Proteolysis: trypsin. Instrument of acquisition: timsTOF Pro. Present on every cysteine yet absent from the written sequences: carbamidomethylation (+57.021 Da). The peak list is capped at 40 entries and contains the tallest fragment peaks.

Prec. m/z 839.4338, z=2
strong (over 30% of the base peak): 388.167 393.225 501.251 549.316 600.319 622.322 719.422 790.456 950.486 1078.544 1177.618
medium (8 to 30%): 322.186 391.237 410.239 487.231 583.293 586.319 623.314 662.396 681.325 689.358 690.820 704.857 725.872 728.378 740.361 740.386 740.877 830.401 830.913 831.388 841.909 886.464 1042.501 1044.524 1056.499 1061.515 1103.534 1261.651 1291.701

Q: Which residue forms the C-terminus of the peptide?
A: Residue: arginine (R).

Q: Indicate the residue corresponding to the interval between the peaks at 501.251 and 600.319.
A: Observed difference: 99.068. Matching residue: valine (V). Residue mass: 99.068.

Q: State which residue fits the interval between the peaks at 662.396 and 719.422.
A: The gap comes to 57.026. The residue that fits is glycine (G), residue mass 57.021.

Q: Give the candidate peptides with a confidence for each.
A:
1) LNCLVQCAGIGVAFR (prob. 0.99)

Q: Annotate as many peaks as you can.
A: 322.19 = y2 | 393.23 = y3 | 549.32 = y5 | 662.40 = y6 | 719.42 = y7 | 790.46 = y8 | 950.49 = y9 | 1078.54 = y10 | 1177.62 = y11 | 725.87 = y13(2+) | 388.17 = b3 | 501.25 = b4 | 600.32 = b5 | 728.38 = b6 | 1061.52 = y10-NH3 | 583.29 = b5-NH3 | 830.91 = parent-NH3(2+) | 487.23 = int(NCLV)

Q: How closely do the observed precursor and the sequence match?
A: By calculation the m/z is 839.4318, which means an error of +2.4 ppm.

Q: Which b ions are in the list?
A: b3, b4, b5 and b6.

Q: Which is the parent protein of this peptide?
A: Ketoreductase domain-containing protein (EDS130_LOCUS17885, A0A815NJ08, Adineta ricciae), residues 80 to 94; number of other genes with the same peptide: 3.

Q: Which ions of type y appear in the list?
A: y2, y3, y5, y6, y7, y8, y9, y10, y11 and y13.